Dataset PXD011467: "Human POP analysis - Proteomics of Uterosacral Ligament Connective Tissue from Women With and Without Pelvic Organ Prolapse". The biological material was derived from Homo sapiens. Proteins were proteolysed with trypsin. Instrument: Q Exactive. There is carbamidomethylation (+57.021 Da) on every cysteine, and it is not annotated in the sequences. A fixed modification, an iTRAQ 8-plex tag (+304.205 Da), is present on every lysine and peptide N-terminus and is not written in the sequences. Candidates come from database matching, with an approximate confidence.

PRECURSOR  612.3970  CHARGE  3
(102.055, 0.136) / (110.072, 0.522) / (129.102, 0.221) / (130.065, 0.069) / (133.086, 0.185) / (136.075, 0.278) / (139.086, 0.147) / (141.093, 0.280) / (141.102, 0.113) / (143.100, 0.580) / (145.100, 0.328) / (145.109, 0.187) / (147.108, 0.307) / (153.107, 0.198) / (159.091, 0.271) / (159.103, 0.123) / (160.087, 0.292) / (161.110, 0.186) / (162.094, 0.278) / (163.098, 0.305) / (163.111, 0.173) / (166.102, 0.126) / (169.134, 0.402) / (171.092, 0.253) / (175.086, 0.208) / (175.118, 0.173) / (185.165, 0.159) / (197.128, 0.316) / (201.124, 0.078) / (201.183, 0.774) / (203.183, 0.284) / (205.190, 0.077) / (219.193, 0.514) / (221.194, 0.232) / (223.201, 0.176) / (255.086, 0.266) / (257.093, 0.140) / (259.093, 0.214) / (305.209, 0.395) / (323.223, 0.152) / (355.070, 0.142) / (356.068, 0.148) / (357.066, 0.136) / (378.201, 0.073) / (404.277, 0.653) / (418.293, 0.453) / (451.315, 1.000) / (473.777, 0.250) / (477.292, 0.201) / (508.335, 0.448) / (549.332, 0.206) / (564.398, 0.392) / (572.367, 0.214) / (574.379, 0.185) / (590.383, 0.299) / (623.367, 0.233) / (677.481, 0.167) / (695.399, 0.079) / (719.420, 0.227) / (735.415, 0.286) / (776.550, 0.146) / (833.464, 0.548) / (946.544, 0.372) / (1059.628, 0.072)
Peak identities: 451.315 (y1 +K) | 564.398 (y2 +L) | 677.481 (y3 +L) | 776.550 (y4 +V) | 477.292 (b2 +TA) | 590.383 (b3 +L) | 719.420 (b4 +E) | 833.464 (b5 +N) | 946.544 (b6 +L) | 1059.628 (b7 +I) | 572.367 (b3-H2O) | 102.055 (imm(E)) | 305.209 (whole tag)
Suggested sequence: TALENLIVLLK 99%
PTMs: only the fixed ones | Formula: C71[13C]14H151N19[15N]2O22 | Monoisotopic mass: 1834.1753 Da | Mass error: -3.3 ppm | Residues the ladder does not order: T1-A2